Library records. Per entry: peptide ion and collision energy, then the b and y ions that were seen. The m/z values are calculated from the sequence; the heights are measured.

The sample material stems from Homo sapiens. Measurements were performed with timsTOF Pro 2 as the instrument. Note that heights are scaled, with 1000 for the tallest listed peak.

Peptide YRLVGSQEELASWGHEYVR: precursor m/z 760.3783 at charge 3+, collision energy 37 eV
320.17|237 = b2
352.18|300 = y5^2
380.69|426 = y6^2
402.72|211 = b7^2
433.26|121 = b3
437.25|179 = y3
467.24|189 = b8^2
473.73|379 = y7^2
517.25|1000 = y8^2
531.76|453 = b9^2
532.32|179 = b4
552.76|458 = y9^2
566.29|142 = y4
588.31|232 = b10^2
589.35|316 = b5
609.31|237 = y10^2
623.82|347 = b11^2
667.34|121 = b12^2
673.83|153 = y11^2
676.38|253 = b6
703.35|111 = y5
760.37|921 = y6
760.38|631 = b13^2
802.38|342 = y13^2
804.44|300 = b7
857.42|84 = b15^2
874.41|221 = y15^2
921.94|221 = b16^2
933.48|247 = b8
946.45|316 = y7
980.48|142 = y17^2
1033.48|689 = y8
1053.01|168 = b18^2
1062.52|205 = b9
1104.52|300 = y9
1175.61|142 = b10
1217.61|311 = y10
1246.64|163 = b11
1333.67|68 = b12
1346.65|53 = y11
1576.78|58 = b14

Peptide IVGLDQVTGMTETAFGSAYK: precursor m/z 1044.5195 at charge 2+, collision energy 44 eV
213.16|82 = b2
270.18|812 = b3
310.18|421 = y2
381.21|69 = y3
383.27|264 = b4
468.25|289 = y4
498.29|924 = b5
525.27|447 = y5
626.35|490 = b6
672.34|396 = y6
725.42|1000 = b7
743.37|82 = y7
826.47|63 = b8
844.42|497 = y8
883.49|138 = b9
973.46|447 = y9
1014.53|251 = b10
1074.51|679 = y10
1115.58|327 = b11
1205.55|447 = y11
1244.62|358 = b12
1262.57|390 = y12
1363.62|415 = y13
1416.70|264 = b14
1462.69|151 = y14
1563.77|63 = b15
1590.75|69 = y15

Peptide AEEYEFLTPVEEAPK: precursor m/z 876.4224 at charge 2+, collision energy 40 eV
201.09|110 = b2
244.17|110 = y2
315.20|106 = y3
330.13|368 = b3
444.25|83 = y4
493.19|363 = b4
573.29|143 = y5
622.24|343 = b5
672.36|37 = y6
769.30|214 = b6
769.41|1000 = y7
870.46|733 = y8
882.39|97 = b7
983.44|71 = b8
983.54|483 = y9
1080.49|23 = b9
1130.61|333 = y10
1179.56|38 = b10
1259.65|313 = y11
1308.60|9 = b11
1422.72|127 = y12
1437.64|9 = b12
1508.68|34 = b13
1551.76|39 = y13
1605.73|9 = b14

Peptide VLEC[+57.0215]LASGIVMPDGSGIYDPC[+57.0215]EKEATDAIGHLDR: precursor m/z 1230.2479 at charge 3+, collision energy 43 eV
448.73|426 = y8^2
615.32|389 = b5
830.41|185 = b8
856.41|222 = y15^2
943.49|185 = b9
1173.60|222 = b11
1258.57|500 = y23^2
1324.09|185 = y24^2
1458.68|1000 = y27^2
1502.19|778 = y28^2

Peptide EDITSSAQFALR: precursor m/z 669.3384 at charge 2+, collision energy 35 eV
288.20|169 = y2
359.24|141 = y3
506.31|704 = y4
634.37|789 = y5
705.40|1000 = y6
792.44|845 = y7
879.47|690 = y8
980.52|930 = y9